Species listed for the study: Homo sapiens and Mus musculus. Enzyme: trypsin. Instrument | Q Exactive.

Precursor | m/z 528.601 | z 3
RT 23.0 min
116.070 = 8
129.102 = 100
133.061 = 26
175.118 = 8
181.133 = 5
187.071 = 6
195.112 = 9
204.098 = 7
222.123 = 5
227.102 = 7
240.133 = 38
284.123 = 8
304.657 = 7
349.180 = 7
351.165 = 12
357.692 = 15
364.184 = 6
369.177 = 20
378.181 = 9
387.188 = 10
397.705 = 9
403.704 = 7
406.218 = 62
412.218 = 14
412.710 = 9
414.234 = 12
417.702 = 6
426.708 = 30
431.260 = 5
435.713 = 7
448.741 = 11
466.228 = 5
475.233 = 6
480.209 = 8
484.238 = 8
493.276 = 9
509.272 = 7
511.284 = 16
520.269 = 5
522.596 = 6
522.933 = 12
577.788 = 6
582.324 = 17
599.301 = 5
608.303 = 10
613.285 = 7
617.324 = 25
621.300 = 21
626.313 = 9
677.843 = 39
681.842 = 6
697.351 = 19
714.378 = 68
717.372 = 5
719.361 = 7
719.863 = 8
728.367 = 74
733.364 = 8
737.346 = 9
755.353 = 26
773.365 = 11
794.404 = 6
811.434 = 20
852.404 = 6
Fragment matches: 133.06 -> y(1) +N; 204.10 -> y(2) +A; 431.26 -> y(4) +KV; 617.32 -> y(6) +GE; 714.38 -> y(7) +P; 357.69 -> y(7)++; 811.43 -> y(8) +P; 406.22 -> y(8)++; 387.19 -> b(3) +EKE; 773.37 -> b(6) +KEE; 435.71 -> b(7)++ +P; 484.24 -> b(8)++ +P; 187.07 -> y(2)-NH3; 414.23 -> y(4)-NH3; 697.35 -> y(7)-NH3; 349.18 -> y(7)-NH3++; 794.40 -> y(8)-NH3; 397.71 -> y(8)-NH3++; 719.36 -> y(13)-NH3++; 240.13 -> b(2)-H2O; 369.18 -> b(3)-H2O; 626.31 -> b(5)-H2O; 755.35 -> b(6)-H2O; 378.18 -> b(6)-H2O++; 852.40 -> b(7)-H2O; 426.71 -> b(7)-H2O++; 475.23 -> b(8)-H2O++; 681.84 -> b(12)-H2O++; 717.37 -> b(13)-H2O++; 522.60 -> prec-H2O+++; 195.11 -> internal PP; 227.10 -> internal EP; 284.12 -> internal PGE; 412.22 -> internal PGEK; 509.27 -> internal PPGEK; 511.28 -> internal PGEKV; 582.32 -> internal PGEKVA; 719.86 -> y(13)-NH3++ iso1
Likeliest peptide: EKEKEEPPGEKVAN
Match probability: 99%
Modifications: none
Elemental formula: C67H110N18O26
Bond coverage: 7 of 13
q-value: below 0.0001
Measured neutral mass: 1582.781 Da
Residues the ladder does not order: E1-E3, K4-E6, G9-E10, K11-V12